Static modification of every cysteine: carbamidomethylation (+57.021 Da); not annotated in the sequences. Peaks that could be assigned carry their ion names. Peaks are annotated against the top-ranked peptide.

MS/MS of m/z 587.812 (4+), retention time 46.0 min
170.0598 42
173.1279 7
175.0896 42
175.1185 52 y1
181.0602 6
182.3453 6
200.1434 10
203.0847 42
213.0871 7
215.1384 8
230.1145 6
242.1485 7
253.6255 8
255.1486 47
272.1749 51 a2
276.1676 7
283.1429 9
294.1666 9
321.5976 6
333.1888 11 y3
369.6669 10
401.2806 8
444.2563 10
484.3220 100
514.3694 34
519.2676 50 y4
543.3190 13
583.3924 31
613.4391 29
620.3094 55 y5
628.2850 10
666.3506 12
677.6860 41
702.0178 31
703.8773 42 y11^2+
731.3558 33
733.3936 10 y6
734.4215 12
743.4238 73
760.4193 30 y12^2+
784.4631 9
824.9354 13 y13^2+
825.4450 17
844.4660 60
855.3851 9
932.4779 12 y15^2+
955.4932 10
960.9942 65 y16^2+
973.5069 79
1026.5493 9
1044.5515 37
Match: WLQGSQELPREKYLTWASR 99%
Observed mass: 2347.219 Da
Order taken from the database: W1-Q3, S5-Q6, P9-Y13, A17-S18

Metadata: Taxonomy: Homo sapiens. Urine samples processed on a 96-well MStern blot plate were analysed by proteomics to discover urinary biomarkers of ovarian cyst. The sample: material: urine; method: MStern blot, Q Exactive, 75 min gradient, DDA. The enzyme used for digestion was trypsin. Dissociation method: HCD.